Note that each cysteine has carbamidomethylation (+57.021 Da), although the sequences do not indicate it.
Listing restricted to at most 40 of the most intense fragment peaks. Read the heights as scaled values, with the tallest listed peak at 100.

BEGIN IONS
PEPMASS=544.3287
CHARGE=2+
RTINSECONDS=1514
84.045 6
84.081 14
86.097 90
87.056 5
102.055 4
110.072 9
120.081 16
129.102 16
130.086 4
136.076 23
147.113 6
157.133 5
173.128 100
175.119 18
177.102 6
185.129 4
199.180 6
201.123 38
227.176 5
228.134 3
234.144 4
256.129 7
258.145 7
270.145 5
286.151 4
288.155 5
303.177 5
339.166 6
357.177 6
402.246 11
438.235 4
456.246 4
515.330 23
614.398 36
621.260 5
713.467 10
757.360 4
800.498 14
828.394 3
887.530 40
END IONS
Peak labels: 175.119: y1 +R | 303.177: y2 +Q | 402.246: y3 +V | 515.330: y4 +I | 614.398: y5 +V | 713.467: y6 +V | 800.498: y7 +S | 887.530: y8 +S | 201.123: b2 +SL | 288.155: b3 +S | 286.151: y2-NH3 | 270.145: b3-H2O | 357.177: b4-H2O | 456.246: b5-H2O | 173.128: a2 | 228.134: int VQ | 84.045: Q-NH3 immonium | 86.097: L/I immonium
Putative peptide: SLSSVVIVQR
Confidence: high, 99%
Mods: none
Calculated mass: 1086.6397 Da
Precursor mass error: +2.9 ppm
Intensity explained: 72%
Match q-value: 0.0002
Organism: Roseburia intestinalis
Observed mass: 1086.643 Da

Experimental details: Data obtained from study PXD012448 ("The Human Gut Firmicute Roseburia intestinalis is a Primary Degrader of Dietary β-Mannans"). The sample was obtained from Roseburia intestinalis L1-82. Recorded for this sample: strain: L1-82; genome: PRJNA30005; medium: YCFA with 0.5% acetylated galactoglucomannan; time: mid-exponential phase. The digestion used trypsin. Fragment spectra were generated by HCD and measured on Q Exactive.